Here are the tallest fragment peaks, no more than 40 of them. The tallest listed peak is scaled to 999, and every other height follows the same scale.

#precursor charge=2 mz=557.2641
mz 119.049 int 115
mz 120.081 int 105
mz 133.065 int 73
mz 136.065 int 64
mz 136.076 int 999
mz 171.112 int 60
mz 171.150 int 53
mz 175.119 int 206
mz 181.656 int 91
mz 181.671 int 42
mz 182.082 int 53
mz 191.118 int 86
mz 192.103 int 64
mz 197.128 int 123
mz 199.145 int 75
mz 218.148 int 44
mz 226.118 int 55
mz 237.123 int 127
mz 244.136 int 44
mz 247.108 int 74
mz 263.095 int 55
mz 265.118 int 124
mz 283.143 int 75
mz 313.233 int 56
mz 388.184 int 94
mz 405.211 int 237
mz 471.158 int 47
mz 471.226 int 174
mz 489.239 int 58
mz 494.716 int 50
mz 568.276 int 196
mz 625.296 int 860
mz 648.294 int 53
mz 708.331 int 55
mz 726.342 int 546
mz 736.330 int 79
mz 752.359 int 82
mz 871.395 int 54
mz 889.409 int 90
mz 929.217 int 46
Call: (-17.03)-QIYTGYTER
How sure: firm
Modifications: cyclisation to pyroglutamate on the N-terminus; Theoretical neutral mass: 1112.5138 Da; Bond coverage: 6 of 8; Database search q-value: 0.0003; Protein's organism: Mycobacterium tuberculosis; Observed mass: 1112.514 Da
Annotated peaks:
mz 119.049 int 115 id ?
mz 120.081 int 105 id ?
mz 133.065 int 73 id ?
mz 136.065 int 64 id ?
mz 136.076 int 999 id imm Y
mz 171.112 int 60 id ?
mz 171.150 int 53 id ?
mz 175.119 int 206 id y1
mz 181.656 int 91 id ?
mz 181.671 int 42 id ?
mz 182.082 int 53 id ?
mz 191.118 int 86 id ?
mz 192.103 int 64 id ?
mz 197.128 int 123 id a2
mz 199.145 int 75 id ?
mz 218.148 int 44 id ?
mz 226.118 int 55 id ?
mz 237.123 int 127 id int YT-CO
mz 244.136 int 44 id ?
mz 247.108 int 74 id int YT-H2O
mz 263.095 int 55 id ?
mz 265.118 int 124 id int YT
mz 283.143 int 75 id ?
mz 313.233 int 56 id ?
mz 388.184 int 94 id b3
mz 405.211 int 237 id y3
mz 471.158 int 47 id ?
mz 471.226 int 174 id b4-H2O
mz 489.239 int 58 id b4
mz 494.716 int 50 id ?
mz 568.276 int 196 id y4
mz 625.296 int 860 id y5
mz 648.294 int 53 id ?
mz 708.331 int 55 id y6-H2O
mz 726.342 int 546 id y6
mz 736.330 int 79 id ?
mz 752.359 int 82 id ?
mz 871.395 int 54 id y7-H2O
mz 889.409 int 90 id y7
mz 929.217 int 46 id ?

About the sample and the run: Source organism: Mycobacterium tuberculosis H37Rv. The study uses induction of the ribosome-stalling toxin VapC4 in Mycobacterium tuberculosis to find newly synthesized proteins and help annotate open reading frames. A vapC4 expression plasmid was induced (or not) with anhydrotetracycline in a parental strain and a vapBC4 deletion strain, and nascent proteins were labelled and enriched. Proteins were proteolysed with trypsin. Mass spectrometer used: Orbitrap Eclipse.